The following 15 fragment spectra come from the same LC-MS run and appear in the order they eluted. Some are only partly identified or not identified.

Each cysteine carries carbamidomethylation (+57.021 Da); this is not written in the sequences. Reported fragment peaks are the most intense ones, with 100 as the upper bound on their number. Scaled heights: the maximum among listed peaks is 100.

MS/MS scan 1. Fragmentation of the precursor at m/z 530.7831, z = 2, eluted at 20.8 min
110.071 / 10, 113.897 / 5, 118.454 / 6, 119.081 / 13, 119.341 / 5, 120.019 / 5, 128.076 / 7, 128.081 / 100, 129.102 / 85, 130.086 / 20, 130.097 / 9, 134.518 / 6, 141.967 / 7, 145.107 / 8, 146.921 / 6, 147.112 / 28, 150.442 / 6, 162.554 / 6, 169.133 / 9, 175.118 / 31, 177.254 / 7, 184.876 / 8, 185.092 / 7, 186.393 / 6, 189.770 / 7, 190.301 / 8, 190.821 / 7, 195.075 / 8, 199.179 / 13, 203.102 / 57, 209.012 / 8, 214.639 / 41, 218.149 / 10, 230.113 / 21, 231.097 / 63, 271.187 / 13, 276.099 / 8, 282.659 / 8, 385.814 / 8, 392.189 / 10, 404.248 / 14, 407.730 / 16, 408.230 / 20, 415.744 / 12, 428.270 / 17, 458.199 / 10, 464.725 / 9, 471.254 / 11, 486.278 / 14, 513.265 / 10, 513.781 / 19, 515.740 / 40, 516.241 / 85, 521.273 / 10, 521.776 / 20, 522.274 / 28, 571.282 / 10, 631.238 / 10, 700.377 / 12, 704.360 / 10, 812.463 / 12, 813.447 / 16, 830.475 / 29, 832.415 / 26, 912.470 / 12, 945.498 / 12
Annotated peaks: none made
Ranking: unidentified
Neutral mass: 1059.552 Da

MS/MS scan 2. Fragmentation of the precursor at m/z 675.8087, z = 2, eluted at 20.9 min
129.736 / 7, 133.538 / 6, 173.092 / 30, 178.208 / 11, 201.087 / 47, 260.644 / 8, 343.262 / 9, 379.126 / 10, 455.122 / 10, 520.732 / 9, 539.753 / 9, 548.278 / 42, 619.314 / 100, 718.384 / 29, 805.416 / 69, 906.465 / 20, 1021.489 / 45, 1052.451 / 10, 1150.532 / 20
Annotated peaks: 1021.489 = y9, 1150.532 = y10 +E, 201.087 = b2 +EA, 173.092 = a2
Ranking:
1. EAETQKTNTTNN, tentative
Neutral mass: 1349.603 Da

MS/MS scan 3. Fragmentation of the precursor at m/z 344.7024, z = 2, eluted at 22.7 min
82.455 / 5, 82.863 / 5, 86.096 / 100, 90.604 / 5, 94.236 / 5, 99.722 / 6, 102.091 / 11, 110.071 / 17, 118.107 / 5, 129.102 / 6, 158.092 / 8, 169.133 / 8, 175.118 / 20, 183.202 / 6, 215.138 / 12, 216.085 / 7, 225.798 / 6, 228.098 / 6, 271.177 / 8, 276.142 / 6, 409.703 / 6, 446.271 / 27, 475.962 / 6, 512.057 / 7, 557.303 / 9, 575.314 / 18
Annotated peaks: none made
Ranking: unassigned
Neutral mass: 687.390 Da

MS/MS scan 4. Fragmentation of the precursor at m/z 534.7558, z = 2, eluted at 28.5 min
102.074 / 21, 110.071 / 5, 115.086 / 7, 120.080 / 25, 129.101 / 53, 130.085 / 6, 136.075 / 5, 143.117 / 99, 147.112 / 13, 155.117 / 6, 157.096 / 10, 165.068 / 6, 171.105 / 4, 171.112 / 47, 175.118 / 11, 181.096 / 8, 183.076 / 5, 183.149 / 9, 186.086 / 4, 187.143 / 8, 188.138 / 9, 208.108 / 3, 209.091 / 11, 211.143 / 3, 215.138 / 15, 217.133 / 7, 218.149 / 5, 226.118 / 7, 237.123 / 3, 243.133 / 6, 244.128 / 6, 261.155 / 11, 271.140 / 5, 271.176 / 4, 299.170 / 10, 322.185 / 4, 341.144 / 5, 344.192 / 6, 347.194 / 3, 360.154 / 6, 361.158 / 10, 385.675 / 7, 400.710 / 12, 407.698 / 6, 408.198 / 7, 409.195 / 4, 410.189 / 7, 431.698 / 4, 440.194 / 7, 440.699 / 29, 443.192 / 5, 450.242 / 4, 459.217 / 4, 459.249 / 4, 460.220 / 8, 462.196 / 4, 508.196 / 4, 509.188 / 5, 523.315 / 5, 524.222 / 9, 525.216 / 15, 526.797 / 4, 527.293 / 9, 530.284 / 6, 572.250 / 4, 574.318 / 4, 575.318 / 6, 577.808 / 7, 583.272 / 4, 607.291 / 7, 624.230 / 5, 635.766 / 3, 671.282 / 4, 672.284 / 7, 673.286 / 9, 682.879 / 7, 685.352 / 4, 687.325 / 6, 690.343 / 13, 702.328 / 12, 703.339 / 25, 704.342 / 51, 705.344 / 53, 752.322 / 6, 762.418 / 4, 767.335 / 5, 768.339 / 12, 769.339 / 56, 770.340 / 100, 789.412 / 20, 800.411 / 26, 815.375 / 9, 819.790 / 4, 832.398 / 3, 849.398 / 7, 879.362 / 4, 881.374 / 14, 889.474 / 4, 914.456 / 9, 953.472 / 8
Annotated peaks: none made
Ranking: none found
Neutral mass: 1067.497 Da

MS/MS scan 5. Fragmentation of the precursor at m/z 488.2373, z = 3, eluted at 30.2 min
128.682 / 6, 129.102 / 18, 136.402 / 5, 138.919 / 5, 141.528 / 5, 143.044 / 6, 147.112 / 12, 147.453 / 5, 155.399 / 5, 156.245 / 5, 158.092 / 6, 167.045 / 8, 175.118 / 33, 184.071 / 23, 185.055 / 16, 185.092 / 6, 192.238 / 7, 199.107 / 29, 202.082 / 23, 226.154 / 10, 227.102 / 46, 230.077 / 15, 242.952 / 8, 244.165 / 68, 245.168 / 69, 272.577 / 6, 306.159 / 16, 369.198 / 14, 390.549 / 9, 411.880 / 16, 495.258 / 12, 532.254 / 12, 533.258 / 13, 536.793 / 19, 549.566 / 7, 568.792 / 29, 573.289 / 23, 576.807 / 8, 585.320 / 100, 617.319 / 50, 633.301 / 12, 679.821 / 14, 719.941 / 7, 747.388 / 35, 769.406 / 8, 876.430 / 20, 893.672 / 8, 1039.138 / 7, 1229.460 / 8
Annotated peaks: 175.118 = y1 +R, 369.198 = y3 +GH, 573.289 = y5 +GF, 495.258 = y8++ +RLM(+15.99), 568.792 = y9++ +F, 617.319 = y10++ +P, 411.880 = y10+++, 230.077 = b2 +ND, 158.092 = y1-NH3, 769.406 = y7-CH4SO, 536.793 = y9-CH4SO++, 585.320 = y10-CH4SO++, 202.082 = a2
Ranking:
1. NDPFRLM(+15.99)GFGHR, confident
Elemental formula: C64H95N21O17S
Theoretical neutral mass: 1461.6936 Da
Bond coverage: 6 of 11
Neutral mass: 1461.690 Da

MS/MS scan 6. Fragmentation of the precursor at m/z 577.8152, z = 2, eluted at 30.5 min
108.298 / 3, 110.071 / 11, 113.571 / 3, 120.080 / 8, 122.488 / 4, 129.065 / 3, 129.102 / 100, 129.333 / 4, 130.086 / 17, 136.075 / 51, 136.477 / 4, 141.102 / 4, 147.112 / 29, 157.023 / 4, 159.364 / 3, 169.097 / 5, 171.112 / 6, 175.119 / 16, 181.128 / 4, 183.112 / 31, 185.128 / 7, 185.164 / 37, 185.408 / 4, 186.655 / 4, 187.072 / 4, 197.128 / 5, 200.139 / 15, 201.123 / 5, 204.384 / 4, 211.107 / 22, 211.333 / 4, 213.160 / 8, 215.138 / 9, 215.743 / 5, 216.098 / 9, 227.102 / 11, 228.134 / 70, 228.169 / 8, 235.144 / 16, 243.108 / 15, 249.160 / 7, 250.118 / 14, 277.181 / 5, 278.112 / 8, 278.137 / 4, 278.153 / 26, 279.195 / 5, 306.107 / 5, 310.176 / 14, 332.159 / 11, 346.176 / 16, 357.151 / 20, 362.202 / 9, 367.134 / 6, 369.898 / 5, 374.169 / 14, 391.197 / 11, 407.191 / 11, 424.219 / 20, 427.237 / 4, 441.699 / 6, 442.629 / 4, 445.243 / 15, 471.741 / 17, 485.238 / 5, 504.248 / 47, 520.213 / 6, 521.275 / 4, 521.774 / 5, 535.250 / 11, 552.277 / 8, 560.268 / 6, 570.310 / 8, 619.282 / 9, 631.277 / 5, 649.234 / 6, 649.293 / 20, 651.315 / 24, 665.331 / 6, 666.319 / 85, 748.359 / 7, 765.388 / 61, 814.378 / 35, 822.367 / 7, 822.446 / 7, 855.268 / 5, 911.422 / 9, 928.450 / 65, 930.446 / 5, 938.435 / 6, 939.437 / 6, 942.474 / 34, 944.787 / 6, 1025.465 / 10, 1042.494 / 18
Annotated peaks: 147.112 = y1 +K, 278.153 = y2 +M, 407.191 = y3 +E, 504.248 = y4 +P, 651.315 = y5 +F, 814.378 = y6 +Y, 942.474 = y7 +K, 471.741 = y7++, 521.275 = y8++ +V, 213.160 = b2 +IV, 129.102 = y1-H2O, 130.086 = y1-NH3, 185.164 = a2, 374.169 = internal FPE, 120.080 = imm F, 136.075 = imm Y, 521.774 = y8++ iso1
Ranking:
1. IVKYFPEMK, confident
Elemental formula: C56H87N11O13S
Theoretical neutral mass: 1153.6206 Da
Bond coverage: 8 of 8
Neutral mass: 1153.616 Da
Another precursor seems to contribute: LNYVNQNYK (2+, m/z 578.29): 228.134 = b2, 310.176 = y2, 391.197 = b3, 424.219 = y3, 552.277 = y4, 666.319 = y5, 765.388 = y6, 928.450 = y7, 1042.494 = y8

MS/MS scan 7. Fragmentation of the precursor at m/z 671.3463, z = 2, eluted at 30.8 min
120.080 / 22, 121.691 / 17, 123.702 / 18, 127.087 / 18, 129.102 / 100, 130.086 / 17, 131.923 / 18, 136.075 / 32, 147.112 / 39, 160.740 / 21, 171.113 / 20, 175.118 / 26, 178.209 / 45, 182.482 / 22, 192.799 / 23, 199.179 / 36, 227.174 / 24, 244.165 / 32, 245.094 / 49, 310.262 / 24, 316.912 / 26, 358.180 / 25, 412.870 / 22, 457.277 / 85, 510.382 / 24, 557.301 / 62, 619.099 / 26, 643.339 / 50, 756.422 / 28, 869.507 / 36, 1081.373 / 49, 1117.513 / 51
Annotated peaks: none made
Ranking: unidentified
Neutral mass: 1340.678 Da

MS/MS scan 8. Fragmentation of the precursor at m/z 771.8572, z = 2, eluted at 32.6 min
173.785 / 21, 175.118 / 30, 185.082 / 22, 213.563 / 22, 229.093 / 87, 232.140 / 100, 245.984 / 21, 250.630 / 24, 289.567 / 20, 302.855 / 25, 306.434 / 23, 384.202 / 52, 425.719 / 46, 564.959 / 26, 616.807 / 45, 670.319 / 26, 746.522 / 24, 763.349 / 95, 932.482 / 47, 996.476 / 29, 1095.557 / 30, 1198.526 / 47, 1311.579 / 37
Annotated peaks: 175.118 = y1 +R, 232.140 = y2 +G, 425.719 = y6++, 229.093 = b2 +NN, 1311.579 = b10, 1198.526 = y9-NH3, 763.349 = precursor-NH3++
Ranking:
1. NNVSYDRFWEGR, leaning
Neutral mass: 1541.700 Da

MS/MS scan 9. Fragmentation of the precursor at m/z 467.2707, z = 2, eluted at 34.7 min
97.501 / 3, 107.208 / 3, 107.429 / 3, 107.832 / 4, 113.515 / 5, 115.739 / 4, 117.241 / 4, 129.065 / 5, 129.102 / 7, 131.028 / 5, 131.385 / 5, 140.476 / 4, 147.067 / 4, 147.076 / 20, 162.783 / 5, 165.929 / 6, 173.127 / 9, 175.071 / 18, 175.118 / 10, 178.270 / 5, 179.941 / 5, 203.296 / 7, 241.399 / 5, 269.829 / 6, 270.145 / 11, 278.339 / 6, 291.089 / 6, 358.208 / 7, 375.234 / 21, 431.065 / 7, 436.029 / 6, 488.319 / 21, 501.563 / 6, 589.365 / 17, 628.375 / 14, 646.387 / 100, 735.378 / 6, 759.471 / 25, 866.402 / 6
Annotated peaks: 175.118 = y1 +R, 375.234 = y3 +LS, 488.319 = y4 +L, 589.365 = y5 +T, 646.387 = y6 +G, 759.471 = y7 +L, 175.071 = b2 +SS, 358.208 = y3-NH3, 628.375 = y6-H2O, 270.145 = b3-H2O, 147.076 = a2
Ranking:
1. SSLGTLLSR, fairly confident
Elemental formula: C39H72N12O14
Theoretical neutral mass: 932.5291 Da
Bond coverage: 6 of 8
Neutral mass: 932.527 Da

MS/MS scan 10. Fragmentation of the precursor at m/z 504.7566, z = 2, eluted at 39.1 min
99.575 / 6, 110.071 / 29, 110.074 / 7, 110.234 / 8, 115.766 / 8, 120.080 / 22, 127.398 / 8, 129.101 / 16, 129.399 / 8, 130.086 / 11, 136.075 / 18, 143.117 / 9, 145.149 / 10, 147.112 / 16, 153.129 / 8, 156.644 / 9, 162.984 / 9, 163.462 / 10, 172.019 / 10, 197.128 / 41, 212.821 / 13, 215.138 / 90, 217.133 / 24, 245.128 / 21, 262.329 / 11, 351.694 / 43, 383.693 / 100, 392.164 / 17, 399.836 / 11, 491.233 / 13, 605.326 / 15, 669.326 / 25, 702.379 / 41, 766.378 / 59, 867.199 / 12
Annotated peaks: none made
Ranking: unassigned
Neutral mass: 1007.499 Da

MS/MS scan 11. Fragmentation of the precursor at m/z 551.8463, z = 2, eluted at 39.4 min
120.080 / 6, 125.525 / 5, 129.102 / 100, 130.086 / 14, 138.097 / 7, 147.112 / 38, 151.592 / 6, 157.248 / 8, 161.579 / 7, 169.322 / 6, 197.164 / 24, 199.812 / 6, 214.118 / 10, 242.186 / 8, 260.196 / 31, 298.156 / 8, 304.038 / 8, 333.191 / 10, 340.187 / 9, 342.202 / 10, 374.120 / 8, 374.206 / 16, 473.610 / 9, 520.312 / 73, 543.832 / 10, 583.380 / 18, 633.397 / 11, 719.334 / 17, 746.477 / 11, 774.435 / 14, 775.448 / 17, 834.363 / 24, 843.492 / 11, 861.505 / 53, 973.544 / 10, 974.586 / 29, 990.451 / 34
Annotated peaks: 147.112 = y1 +K, 260.196 = y2 +I, 746.477 = y7, 861.505 = y8 +D, 974.586 = y9 +I, 242.186 = b2 +KI, 843.492 = b8, 129.102 = y1-H2O, 130.086 = y1-NH3, 340.187 = b3-NH3
Ranking:
1. KIDVKASTIK, leaning
Neutral mass: 1101.678 Da

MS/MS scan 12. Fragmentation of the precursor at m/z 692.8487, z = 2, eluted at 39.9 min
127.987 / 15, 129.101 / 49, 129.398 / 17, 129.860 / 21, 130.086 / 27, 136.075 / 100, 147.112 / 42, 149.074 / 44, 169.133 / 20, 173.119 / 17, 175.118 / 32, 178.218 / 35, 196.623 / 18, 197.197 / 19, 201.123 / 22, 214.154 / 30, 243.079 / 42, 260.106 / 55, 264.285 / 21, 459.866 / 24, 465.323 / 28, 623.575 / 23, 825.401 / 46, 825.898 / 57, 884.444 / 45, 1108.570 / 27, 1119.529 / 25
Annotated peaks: none made
Ranking: no peptide assigned
Neutral mass: 1383.683 Da

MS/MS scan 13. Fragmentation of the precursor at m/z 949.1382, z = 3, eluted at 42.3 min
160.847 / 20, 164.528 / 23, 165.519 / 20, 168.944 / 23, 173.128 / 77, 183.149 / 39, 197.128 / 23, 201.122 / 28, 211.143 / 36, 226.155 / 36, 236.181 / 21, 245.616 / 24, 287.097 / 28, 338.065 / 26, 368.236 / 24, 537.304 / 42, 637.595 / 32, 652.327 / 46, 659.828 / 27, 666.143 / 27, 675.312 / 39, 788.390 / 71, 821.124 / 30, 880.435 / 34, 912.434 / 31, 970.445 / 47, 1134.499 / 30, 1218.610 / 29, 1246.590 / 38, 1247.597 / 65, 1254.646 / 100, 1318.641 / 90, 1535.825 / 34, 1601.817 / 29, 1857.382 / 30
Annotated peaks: none made
Ranking: no peptide assigned
Neutral mass: 2844.393 Da

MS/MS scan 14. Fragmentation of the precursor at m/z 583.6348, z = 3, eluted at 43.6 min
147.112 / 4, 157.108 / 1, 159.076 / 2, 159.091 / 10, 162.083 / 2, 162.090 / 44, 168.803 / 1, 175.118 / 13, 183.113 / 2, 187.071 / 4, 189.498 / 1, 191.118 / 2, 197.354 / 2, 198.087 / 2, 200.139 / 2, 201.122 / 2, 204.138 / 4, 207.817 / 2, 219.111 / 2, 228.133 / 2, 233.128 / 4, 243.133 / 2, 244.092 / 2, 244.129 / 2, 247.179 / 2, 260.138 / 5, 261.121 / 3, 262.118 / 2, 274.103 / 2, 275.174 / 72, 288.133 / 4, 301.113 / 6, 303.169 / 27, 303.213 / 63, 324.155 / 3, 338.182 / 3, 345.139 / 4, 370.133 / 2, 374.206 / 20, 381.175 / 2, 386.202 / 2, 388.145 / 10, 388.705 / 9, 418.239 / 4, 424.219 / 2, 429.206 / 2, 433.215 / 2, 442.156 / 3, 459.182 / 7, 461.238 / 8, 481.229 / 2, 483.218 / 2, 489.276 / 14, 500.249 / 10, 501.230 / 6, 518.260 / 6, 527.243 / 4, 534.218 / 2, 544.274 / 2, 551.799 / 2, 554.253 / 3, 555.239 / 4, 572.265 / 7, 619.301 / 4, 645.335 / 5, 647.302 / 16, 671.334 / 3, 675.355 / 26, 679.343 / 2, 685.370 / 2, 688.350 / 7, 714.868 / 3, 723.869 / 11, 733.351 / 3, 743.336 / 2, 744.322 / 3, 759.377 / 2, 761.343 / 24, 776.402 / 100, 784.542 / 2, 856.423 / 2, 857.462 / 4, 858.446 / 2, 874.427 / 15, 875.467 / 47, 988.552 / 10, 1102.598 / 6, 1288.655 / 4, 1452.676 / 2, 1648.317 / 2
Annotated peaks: none made
Ranking: not identified
Neutral mass: 1747.883 Da

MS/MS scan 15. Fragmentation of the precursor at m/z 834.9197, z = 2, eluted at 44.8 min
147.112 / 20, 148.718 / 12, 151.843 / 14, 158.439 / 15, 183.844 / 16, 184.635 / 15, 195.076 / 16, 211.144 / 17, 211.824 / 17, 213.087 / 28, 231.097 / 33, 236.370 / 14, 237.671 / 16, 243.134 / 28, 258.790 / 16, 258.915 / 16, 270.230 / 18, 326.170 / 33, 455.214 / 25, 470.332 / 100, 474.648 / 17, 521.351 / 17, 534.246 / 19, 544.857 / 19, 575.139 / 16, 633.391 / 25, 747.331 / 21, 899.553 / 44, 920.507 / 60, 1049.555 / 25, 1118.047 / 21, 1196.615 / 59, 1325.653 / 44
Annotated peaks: none made
Ranking: not identified
Neutral mass: 1667.825 Da

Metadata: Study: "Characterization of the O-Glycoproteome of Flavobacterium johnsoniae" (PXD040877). The sample analysed here came from Flavobacterium johnsoniae UW101. Conditions of this sample: strain: UW101; extract: SDS-PAGE gel bands, trypsin digest. Proteolysis was carried out with trypsin. MS/MS acquired on Orbitrap Fusion Lumos.